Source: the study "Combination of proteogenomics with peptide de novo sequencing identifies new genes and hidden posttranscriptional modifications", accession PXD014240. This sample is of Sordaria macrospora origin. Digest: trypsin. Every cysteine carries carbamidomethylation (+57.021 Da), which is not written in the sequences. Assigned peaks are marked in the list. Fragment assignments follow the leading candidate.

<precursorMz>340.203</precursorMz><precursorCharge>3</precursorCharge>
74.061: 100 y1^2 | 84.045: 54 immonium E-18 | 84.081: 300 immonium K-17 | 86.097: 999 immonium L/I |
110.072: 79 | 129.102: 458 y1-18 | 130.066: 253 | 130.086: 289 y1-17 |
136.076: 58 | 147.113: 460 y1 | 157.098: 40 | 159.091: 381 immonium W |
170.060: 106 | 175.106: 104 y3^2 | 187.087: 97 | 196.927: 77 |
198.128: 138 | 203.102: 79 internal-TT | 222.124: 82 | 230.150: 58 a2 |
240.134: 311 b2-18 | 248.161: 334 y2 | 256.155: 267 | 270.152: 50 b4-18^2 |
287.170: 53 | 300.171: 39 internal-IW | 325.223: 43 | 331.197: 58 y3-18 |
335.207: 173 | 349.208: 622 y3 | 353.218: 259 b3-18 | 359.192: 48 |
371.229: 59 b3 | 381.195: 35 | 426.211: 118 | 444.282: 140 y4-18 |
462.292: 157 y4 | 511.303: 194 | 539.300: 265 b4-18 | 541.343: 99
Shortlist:
1. EKIWLTTK	0.99
Elemental formula: C48H79N11O13 | Intensity explained: 74% | Cleavages seen: 5 of 7 | Source protein: NADP-dependent oxidoreductase domain-containing protein (SMACR_01090, A0A8S8ZGU4)